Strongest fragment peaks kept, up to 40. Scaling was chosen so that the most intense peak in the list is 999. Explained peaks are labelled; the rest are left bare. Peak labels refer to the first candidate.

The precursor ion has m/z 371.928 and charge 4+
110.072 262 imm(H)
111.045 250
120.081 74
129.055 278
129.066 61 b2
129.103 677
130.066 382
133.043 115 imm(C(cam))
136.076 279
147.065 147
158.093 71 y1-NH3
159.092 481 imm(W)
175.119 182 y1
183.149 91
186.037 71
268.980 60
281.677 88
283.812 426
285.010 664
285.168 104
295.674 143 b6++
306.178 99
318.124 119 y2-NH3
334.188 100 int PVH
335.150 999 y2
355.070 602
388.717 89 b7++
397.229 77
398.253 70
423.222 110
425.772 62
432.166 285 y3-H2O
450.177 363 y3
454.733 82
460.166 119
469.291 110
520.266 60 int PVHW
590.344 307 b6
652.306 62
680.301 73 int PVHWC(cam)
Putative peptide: GAKPVHWC(cam)VDC(cam)R (0.99)
PTMs: carbamidomethylation on C8 and carbamidomethylation on C11
Elemental formula: C63H97N21O17S2
Theoretical neutral mass: 1483.6813 Da
Explained intensity: 43%
Bonds covered: 6 of 11
Precursor neutral mass: 1483.683 Da

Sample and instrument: Digest: trypsin. Which instrument and fragmentation? Q Exactive and HCD.